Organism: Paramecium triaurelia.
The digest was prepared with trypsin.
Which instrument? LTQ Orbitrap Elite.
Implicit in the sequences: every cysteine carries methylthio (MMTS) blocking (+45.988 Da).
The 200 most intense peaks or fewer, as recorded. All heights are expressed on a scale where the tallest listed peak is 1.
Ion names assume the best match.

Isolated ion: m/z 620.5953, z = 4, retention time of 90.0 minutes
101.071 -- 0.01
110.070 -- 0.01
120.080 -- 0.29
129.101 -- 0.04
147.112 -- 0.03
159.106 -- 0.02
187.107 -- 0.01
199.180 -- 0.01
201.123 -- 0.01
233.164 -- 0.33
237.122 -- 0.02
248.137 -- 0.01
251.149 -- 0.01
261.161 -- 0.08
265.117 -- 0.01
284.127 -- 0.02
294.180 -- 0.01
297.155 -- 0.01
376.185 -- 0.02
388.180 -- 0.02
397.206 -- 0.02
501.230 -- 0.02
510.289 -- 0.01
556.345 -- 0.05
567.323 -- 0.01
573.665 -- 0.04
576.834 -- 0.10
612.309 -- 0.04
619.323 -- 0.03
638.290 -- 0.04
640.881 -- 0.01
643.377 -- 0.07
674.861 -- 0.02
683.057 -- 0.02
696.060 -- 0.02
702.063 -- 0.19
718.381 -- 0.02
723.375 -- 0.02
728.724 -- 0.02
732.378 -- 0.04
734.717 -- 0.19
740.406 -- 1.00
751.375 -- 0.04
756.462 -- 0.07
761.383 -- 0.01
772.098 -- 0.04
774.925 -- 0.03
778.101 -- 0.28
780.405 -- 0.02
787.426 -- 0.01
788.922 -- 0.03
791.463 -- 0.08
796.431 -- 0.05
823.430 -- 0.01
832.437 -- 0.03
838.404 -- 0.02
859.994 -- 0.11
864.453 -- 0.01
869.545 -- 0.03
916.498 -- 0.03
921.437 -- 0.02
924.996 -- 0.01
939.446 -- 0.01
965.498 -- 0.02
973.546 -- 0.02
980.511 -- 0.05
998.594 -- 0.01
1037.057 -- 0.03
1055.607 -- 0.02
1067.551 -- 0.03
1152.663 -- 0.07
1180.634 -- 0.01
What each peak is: 147.11 is y1; 556.35 is y5; 643.38 is y6; 756.46 is y7; 869.55 is y8; 998.59 is y9; 1055.61 is y10; 1152.66 is y11; 576.83 is y11++; 640.88 is y12++; 791.46 is y15++; 859.99 is y16++; 573.67 is y16+++; 683.06 is y19+++; 702.06 is y20+++; 740.41 is y21+++; 778.10 is y22+++; 261.16 is b2; 376.19 is b3; 761.38 is b7; 129.10 is y1-H2O; 732.38 is b14-H2O++; 233.16 is a2; 201.12 is int. IS; 251.15 is int. LH; 297.16 is int. PAQ; 397.21 is int. PGEI; 510.29 is int. PGEII; 101.07 is immonium Q; 110.07 is immonium H; 120.08 is immonium F
Sequence: FLDGTNLHISTKPGEIISPAQIK
How sure: confident
Modifications: none
Formula: C112H183N29O34
Explained intensity: 74%
Measured neutral mass: 2478.352 Da